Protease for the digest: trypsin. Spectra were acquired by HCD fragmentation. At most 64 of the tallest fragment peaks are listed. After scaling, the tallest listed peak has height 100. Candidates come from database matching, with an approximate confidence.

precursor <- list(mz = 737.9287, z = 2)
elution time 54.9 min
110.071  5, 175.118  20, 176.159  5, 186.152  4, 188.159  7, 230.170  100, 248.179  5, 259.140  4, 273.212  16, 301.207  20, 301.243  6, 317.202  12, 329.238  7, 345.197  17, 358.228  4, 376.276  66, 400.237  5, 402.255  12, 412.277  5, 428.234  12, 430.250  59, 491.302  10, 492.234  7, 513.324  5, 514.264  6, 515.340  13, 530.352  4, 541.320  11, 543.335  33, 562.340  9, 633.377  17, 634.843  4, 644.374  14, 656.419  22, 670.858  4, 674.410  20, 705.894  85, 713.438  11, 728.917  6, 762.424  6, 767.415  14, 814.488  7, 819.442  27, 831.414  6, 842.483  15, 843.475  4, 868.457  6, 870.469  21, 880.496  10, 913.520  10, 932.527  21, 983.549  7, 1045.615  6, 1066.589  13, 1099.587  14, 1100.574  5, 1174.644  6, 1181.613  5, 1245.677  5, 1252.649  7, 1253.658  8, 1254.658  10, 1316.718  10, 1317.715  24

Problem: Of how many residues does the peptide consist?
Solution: Length: 10 residues.

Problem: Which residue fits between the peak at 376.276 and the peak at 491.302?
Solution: The spacing of 115.026 matches aspartate (D), whose residue mass is 115.027.

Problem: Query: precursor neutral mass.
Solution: The expression (m/z − 1.00728) × 2 evaluates to 1473.843 Da.

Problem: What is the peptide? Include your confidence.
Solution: {"[+229.1629]-AEILGEAADK[+229.1629]": "99%"}

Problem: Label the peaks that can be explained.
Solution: whole tag at 230.170, a1+ at 273.212, b1+ at 301.207, y1+ at 376.276, a2+ at 402.255, b2+ at 430.250, y2+ at 491.302, a3+ at 515.340, b3+ at 543.335, y3+ at 562.340, y4+ at 633.377, b4+ at 656.419, b5+ at 713.438, y5+ at 762.424, a6+ at 814.488, y6+ at 819.442, b6+ at 842.483, b7+ at 913.520, y7+ at 932.527, y8+ at 1045.615, b9+ at 1099.587, y9+ at 1174.644

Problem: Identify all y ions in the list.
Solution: y1, y2, y3, y4, y5, y6, y7, y8 and y9.

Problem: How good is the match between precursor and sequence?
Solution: Referenced to the computed m/z of 737.9295, the error is -1.1 ppm.